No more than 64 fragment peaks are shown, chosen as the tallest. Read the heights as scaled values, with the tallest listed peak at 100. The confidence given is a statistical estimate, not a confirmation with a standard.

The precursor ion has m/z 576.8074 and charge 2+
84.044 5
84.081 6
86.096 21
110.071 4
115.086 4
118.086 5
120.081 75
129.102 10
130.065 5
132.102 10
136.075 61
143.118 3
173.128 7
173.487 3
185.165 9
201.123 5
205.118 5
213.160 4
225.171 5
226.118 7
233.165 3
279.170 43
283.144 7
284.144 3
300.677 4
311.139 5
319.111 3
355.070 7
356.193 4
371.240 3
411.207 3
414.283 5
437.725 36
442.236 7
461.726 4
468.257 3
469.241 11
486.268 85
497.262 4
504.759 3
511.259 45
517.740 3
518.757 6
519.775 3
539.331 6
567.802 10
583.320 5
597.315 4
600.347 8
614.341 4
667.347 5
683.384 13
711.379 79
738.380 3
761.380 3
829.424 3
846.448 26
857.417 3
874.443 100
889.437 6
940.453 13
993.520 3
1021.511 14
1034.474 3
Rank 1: RITDPQYFL (99%)
Modified residues: none
Formula: C54H81N13O15
Theoretical neutral mass: 1151.5975 Da
Precursor mass error: +2.4 ppm
Share of listed intensity explained: 80%
Cleavages seen: 6 of 8
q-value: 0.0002
Protein's organism: Homo sapiens
Order not shown by the fragments: R1-T3
Peak labels:
  84.044 imm Q-NH3
  86.096 imm L/I
  120.081 imm F
  132.102 y1+
  136.075 imm Y
  226.118 PQ internal
  279.170 y2+
  283.144 YF-CO internal
  311.139 YF internal
  356.193 b6++
  371.240 b3+
  437.725 b7++
  442.236 y3+
  468.257 b4-H2O+
  469.241 b4-NH3+
  486.268 b4+
  511.259 b8++
  567.802 parent-H2O++
  583.320 b5+
  667.347 y5+
  683.384 a6+
  711.379 b6+
  846.448 a7+
  857.417 b7-NH3+
  874.443 b7+
  993.520 a8+
  1021.511 b8+

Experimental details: Organism(s): Homo sapiens. Recorded for this sample: run type: fraction series; strain: SK-N-MC expressing HLA-A*02:01; material: cells; health: Ewing sarcoma; treatment: interferon gamma; dose: 100 IU/mL; time: 24 h; extract: HLA class I peptides (bb7.2 immunoprecipitation); fraction: 4. No protease was used to prepare these peptides. Fragmentation was carried out by HCD, with Orbitrap Fusion as the instrument.